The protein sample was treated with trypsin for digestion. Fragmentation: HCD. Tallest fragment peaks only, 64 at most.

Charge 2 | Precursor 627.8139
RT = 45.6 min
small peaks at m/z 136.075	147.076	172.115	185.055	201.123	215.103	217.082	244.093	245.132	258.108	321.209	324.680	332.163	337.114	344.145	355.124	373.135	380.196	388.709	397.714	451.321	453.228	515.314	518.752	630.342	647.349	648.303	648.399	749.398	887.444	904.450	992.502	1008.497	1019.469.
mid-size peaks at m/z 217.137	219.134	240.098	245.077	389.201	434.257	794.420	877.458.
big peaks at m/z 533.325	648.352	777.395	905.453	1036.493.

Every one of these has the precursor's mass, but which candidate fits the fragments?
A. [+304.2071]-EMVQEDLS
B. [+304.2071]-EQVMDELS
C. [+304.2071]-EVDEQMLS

C

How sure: high, 99%
Assignments: b5 905.45, b3 648.35, b6 1036.49, b4 777.40, b2 533.33, b1 434.26, int(DE) 245.08, a5 877.46, y2 219.13, int(EQ-H2O) 240.10, int(ML-CO) 217.14, a6 1008.50, int(EQ) 258.11, b2-H2O 515.31, int(ML) 245.13, int(VD) 215.10, a4 749.40, y2-H2O 201.12, int(DEQ) 373.14, b5-H2O 887.44, int(DEQ-H2O) 355.12, int(DE-CO) 217.08, int(VDE) 344.15, b3-H2O 630.34, y3-H2O 332.16, b6-NH3 1019.47